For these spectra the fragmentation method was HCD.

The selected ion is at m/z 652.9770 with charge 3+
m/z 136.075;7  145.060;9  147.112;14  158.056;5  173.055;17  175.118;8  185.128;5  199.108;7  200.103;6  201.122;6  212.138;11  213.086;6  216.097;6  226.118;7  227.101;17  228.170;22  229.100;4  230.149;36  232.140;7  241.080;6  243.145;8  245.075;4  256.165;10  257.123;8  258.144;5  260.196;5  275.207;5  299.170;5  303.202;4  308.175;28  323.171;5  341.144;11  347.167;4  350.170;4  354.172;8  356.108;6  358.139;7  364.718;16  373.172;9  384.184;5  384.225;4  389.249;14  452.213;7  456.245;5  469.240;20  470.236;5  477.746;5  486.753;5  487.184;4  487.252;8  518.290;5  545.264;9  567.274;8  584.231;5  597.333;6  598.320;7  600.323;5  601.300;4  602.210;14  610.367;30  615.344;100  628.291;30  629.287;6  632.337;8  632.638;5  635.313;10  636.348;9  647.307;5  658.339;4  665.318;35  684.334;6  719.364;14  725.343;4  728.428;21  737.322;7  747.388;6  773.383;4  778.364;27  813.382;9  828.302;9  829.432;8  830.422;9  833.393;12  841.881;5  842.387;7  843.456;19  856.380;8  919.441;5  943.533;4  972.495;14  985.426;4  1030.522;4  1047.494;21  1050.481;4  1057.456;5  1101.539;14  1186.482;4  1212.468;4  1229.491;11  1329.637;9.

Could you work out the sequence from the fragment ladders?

The 3+ precursor at m/z 652.9770 corresponds to a neutral mass of 1955.909 Da.

y series (read from the C-terminus; start 19.018, water plus a proton):
y1 147.112: +128.094 = K
y2 275.207: +128.095 = K
y3 389.249: +114.042 = N
y4 518.290: +129.041 = E
y5 615.344: +97.054 = P
y6 728.428: +113.084 = L/I
y7 843.456: +115.028 = D
y8 972.495: +129.039 = E
y9 1101.539: +129.044 = E
y11 1329.637: +228.098 = a gap (could be D + L/I, or E + V, or M + P, or N + N, in either order)
MH+ exceeds the last y ion by 627.28, corresponding to residues not identified by this step

b ladder, starting at 1.007 for a proton, read from the N-terminus:
b? 173.055: +172.048 = a gap (could be D + G, in either order)
b? 628.291: +455.236 = residues not identified by this step
b? 725.343: +97.052 = P
b? 856.380: +131.037 = M
b? 985.426: +129.046 = E
b? 1229.491: +244.065 = a gap (could be D + E, in either order)

Partial sequence: [172.048 Da][455.236 Da]PMEEDLPENKK. Leu and Ile weigh the same, so both are written L.

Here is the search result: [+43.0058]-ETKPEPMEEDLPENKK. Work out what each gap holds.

[+43.0058]-E weighs 172.048, for the gap of 172.048.
TKPE weighs 455.238, for the gap of 455.236.
Total: 1955.915 Da calculated, 1955.909 Da from the precursor.

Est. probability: 99%
Peak labels: 145.06 = a1; 147.11 = y1; 173.06 = b1; 199.11 = internal PE-CO; 212.14 = internal TK-H2O; 227.10 = internal PE; 229.10 = internal PM; 230.15 = internal TK; 243.15 = internal NK; 245.08 = internal ED; 275.21 = y2; 299.17 = y5-H2O++; 308.18 = y5++; 341.14 = internal PEN; 354.17 = b6-H2O++; 358.14 = internal EPM; 364.72 = y6++; 384.18 = b3-H2O; 389.25 = y3; 456.25 = internal TKPE; 469.24 = internal PENK; 477.75 = y8-H2O++; 486.75 = y8++; 487.18 = internal EPME; 518.29 = y4; 597.33 = y5-H2O; 598.32 = y5-NH3; 602.21 = internal PMEED; 615.34 = y5; 628.29 = b5; 647.31 = prec-NH3+++; 665.32 = y11++; 725.34 = b6; 728.43 = y6; 778.36 = y13++; 843.46 = y7; 856.38 = b7; 972.50 = y8; 985.43 = b8; 1101.54 = y9; 1212.47 = b10-NH3; 1229.49 = b10; 1329.64 = y11